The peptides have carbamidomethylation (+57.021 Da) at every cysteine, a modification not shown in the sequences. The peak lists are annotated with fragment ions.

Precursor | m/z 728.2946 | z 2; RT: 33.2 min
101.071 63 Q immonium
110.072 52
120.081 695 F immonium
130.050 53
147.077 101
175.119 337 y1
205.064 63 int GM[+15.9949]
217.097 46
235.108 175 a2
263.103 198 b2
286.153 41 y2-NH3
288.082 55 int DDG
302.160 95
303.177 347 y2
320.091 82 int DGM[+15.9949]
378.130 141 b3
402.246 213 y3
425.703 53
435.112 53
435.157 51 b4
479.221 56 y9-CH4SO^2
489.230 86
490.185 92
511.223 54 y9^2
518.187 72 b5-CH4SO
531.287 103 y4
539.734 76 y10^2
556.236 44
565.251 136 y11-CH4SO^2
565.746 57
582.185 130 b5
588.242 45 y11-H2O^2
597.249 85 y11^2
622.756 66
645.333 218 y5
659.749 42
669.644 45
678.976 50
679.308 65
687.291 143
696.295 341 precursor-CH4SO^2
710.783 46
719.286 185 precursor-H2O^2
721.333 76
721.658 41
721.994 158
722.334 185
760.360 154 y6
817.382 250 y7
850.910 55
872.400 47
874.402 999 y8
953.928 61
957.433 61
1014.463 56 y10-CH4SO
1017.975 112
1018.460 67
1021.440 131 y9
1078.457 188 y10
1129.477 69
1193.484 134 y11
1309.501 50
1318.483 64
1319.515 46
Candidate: FDDGM[+15.9949]GGDNEVQR
Confidence: secure, 99%
Chemical formula: C57H86N18O25S
Calculated monoisotopic mass: 1454.5732 Da
Bonds covered: 11 of 12
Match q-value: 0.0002
Protein match: 26S proteasome regulatory subunit 7 (WBGene00275724, A0A2A6BSL2)
Neutral mass: 1454.575 Da
Order taken from the database: F1-D2

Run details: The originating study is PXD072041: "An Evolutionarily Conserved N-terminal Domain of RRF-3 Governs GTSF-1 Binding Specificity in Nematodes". The study's record names Caenorhabditis briggsae and Pristionchus pacificus. Experimental condition: material: whole animals (gravid adults); genotype: wild type; treatment: IgG control (rabbit IgG); time: adult; extract: immunoprecipitation. Enzymatic digestion was performed using trypsin. Fragment spectra were generated by HCD and measured on Q Exactive Plus.